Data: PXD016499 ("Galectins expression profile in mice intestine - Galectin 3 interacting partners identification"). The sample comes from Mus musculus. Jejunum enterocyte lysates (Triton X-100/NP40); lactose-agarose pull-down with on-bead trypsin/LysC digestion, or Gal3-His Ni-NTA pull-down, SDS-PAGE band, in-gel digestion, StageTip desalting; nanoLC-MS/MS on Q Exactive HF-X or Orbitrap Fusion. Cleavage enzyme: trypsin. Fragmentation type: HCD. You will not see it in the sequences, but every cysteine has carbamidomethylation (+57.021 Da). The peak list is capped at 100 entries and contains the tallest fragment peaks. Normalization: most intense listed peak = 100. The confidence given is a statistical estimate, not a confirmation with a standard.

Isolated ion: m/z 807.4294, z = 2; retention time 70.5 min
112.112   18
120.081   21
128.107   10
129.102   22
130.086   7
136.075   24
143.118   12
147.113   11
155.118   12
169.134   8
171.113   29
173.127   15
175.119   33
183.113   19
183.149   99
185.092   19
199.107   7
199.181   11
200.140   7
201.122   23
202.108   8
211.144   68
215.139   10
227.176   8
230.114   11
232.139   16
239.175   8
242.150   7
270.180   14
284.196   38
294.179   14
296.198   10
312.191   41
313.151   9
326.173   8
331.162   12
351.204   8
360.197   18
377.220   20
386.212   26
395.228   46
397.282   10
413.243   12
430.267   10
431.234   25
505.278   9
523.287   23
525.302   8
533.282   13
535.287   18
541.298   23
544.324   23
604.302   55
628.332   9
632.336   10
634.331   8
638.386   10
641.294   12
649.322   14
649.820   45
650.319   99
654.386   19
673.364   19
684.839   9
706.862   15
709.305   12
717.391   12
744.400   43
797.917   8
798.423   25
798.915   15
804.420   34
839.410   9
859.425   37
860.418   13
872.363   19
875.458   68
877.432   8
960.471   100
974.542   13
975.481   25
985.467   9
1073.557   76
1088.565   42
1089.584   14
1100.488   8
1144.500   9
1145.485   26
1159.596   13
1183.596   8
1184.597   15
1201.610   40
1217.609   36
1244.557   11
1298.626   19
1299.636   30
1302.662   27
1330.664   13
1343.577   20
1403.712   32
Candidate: (+26.02)-ALTTQLTDAELAQGR [good, 85%]
Mods: an acetaldehyde adduct on the N-terminus | Calculated monoisotopic mass: 1612.8420 Da | Error: +1.4 ppm | Intensity explained: 45% | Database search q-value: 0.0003 | Organism: Mus musculus | Residues the ladder does not order: A1-L2
Peak annotations: 175.119 is y1, 183.149 is a2, 211.144 is b2, 215.139 is internal LT, 230.114 is internal TQ, 232.139 is y2, 242.150 is internal QL, 284.196 is a3, 294.179 is b3-H2O, 312.191 is b3, 313.151 is internal TTQ-H2O, 331.162 is internal TTQ, 360.197 is y3, 395.228 is b4-H2O, 413.243 is b4, 431.234 is y4, 523.287 is b5-H2O, 541.298 is b5, 544.324 is y5, 654.386 is b6, 673.364 is y6, 744.400 is y7, 798.423 is p-H2O 2+, 798.915 is p-NH3 2+, 859.425 is y8, 960.471 is y9, 1073.557 is y10, 1183.596 is y11-H2O, 1184.597 is y11-NH3, 1201.610 is y11, 1302.662 is y12, 1403.712 is y13